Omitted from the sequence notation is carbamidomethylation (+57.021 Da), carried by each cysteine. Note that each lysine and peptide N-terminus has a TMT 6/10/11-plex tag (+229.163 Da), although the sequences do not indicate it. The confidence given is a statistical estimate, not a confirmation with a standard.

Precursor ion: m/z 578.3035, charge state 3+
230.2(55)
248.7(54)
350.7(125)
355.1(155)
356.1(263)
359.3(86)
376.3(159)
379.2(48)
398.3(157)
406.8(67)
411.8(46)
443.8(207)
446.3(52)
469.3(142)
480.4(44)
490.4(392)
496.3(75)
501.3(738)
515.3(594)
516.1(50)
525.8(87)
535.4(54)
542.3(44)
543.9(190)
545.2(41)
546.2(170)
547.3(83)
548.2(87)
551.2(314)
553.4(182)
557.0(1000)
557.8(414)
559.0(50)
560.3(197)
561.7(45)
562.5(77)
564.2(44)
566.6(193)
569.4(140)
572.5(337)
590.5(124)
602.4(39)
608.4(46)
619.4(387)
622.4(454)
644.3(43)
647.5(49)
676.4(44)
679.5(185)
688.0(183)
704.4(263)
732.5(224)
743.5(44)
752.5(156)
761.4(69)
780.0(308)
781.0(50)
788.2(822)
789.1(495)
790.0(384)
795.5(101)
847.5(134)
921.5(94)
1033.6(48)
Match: VSHM(ox)GEDLENK
Estimated confidence: secure, 99%
Molecular formula: C67[13C]8H123N17[15N]2O25S | Error: +1.1 ppm | Intensity explained: 34% | Backbone bonds with an ion: 9 of 10 | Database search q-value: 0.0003 | Organism: Homo sapiens | Residues whose order the peaks leave open: S2-H3
Peak identities:
ion	m/z
b4(2+)	350.7
y1-NH3	359.3
y1	376.3
b5(2+)	379.2
b2-H2O	398.3
b6(2+)	443.8
y10(3+)	469.3
y2	490.4
b7(2+)	501.3
b3-H2O	535.4
b3	553.4
precursor-H2O(3+)	572.5
y3-NH3	602.4
y3	619.4
b9(2+)	622.4
b10(2+)	679.5
y4	732.5
y5	847.5
y7	1033.6

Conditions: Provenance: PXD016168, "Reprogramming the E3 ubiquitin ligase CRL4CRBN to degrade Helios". Sample source (organism): Homo sapiens. Digestion: trypsin. The peptide ions were fragmented by CID; the mass spectrometer was Orbitrap Fusion Lumos. The fragment scans are low resolution (about ±0.5 m/z).